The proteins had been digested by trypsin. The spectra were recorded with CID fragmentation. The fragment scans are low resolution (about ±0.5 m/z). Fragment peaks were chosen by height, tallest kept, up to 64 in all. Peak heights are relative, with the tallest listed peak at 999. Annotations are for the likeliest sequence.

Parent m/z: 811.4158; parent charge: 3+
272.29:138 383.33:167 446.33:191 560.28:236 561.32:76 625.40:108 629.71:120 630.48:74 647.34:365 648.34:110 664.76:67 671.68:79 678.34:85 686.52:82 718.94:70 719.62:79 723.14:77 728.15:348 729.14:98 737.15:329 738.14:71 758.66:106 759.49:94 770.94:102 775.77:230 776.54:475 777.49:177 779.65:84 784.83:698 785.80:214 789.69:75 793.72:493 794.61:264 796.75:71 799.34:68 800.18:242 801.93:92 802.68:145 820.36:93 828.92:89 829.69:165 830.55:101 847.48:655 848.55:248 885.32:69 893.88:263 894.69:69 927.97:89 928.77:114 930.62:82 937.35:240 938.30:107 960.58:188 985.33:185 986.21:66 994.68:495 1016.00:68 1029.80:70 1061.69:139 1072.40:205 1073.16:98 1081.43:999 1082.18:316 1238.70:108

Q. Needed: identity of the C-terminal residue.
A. That is arginine (R).

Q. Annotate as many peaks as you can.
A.
m/z 272.29: y2
m/z 446.33: y3
m/z 560.28: y4
m/z 561.32: y4 13C
m/z 647.34: y5
m/z 648.34: y5 13C
m/z 686.52: b12(2+)
m/z 728.15: b13-H2O(2+)
m/z 737.15: b13(2+)
m/z 776.54: y6
m/z 777.49: y6 13C
m/z 793.72: b14(2+)
m/z 828.92: b15(2+)
m/z 847.48: y7
m/z 848.55: y7 13C
m/z 893.88: b16(2+)
m/z 930.62: b8
m/z 937.35: b17(2+)
m/z 960.58: y8
m/z 985.33: b18-H2O(2+)
m/z 1029.80: b9
m/z 1061.69: y9
m/z 1081.43: b19(2+)

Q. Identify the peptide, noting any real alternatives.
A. M(+15.99)RDVVLSIVNDLTIAESNC(+71.04)PR (0.90)

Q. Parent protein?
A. Collagen alpha-3(VI) chain (COL6A3, P12111), residues 2421 to 2441.

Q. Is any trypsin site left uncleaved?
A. The number of missed sites is 1: after R2.

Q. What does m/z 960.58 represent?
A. Ion y8 is the peak at m/z 960.58: the last 8 residues (IAESNCPR), charge 1+.